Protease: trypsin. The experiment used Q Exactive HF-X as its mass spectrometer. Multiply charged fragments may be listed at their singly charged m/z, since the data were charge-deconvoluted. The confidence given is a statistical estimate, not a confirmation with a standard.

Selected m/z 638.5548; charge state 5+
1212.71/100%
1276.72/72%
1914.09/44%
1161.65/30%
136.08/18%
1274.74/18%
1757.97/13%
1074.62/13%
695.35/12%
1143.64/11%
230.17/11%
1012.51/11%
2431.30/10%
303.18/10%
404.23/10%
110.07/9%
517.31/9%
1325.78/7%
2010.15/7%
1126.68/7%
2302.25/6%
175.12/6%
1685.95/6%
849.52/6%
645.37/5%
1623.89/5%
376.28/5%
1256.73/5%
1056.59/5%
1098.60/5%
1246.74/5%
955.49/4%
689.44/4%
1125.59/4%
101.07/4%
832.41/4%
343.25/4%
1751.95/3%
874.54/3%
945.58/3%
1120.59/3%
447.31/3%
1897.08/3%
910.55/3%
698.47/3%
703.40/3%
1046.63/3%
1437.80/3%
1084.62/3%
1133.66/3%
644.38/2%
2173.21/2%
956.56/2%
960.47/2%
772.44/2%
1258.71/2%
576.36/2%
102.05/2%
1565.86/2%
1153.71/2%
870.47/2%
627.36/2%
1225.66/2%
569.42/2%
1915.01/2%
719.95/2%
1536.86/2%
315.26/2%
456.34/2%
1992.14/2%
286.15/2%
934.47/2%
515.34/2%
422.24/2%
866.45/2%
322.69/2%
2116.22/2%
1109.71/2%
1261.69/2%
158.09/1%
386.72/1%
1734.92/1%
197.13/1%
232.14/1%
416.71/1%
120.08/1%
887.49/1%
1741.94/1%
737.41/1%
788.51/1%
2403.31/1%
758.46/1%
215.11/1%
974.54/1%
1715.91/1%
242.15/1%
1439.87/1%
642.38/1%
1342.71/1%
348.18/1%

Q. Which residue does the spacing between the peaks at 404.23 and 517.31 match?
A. The residue matching the gap of 113.08 is leucine or isoleucine (L/I), residue mass 113.08.

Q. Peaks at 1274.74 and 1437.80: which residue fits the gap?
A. The difference is 163.06, which corresponds to tyrosine (Y), residue mass 163.06.

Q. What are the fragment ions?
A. 175.12 -> y_1 +R; 232.14 -> y_2 +G; 303.18 -> y_3 +A; 404.23 -> y_4 +T; 517.31 -> y_5 +I; 645.37 -> y_6 +Q; 758.46 -> y_7 +L; 887.49 -> y_8 +E; 1536.86 -> y_11 +K[+229.1629]YE; 1623.89 -> y_12 +S; 1751.95 -> y_13 +Q; 1915.01 -> y_14 +Y; 874.54 -> b_4; 945.58 -> b_5 +A; 1074.62 -> b_6 +E; 1161.65 -> b_7 +S; 1274.74 -> b_8 +L; 1437.80 -> b_9 +Y; 1565.86 -> b_10 +Q; 2010.15 -> b_12 +SK[+229.1629]; 2173.21 -> b_13 +Y; 2302.25 -> b_14 +E; 2431.30 -> b_15 +E; 158.09 -> y_1-NH3; 215.11 -> y_2-NH3; 286.15 -> y_3-NH3; 627.36 -> y_6-H2O; 870.47 -> y_8-NH3; 1734.92 -> y_13-NH3; 1143.64 -> b_7-H2O; 1256.73 -> b_8-H2O; 1992.14 -> b_12-H2O; 1046.63 -> a_6; 1133.66 -> a_7; 1246.74 -> a_8; 2403.31 -> a_15; 737.41 -> int(SK[+229.1629]YE); 101.07 -> immonium Q; 102.05 -> immonium E; 136.08 -> immonium Y; 230.17 -> whole tag

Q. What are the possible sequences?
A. [+229.1629]-SK[+229.1629]AEAESLYQSK[+229.1629]YEELQITAGR - secure

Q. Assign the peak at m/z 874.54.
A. The peak at m/z 874.54 is the ion b_4, which here means the first 4 residues (SKAE), charge 1+.

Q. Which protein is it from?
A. Keratin, type II cytoskeletal 1 (KRT1, P04264), residues 365 to 386.

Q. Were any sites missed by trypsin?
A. 2 (after K2 and K12).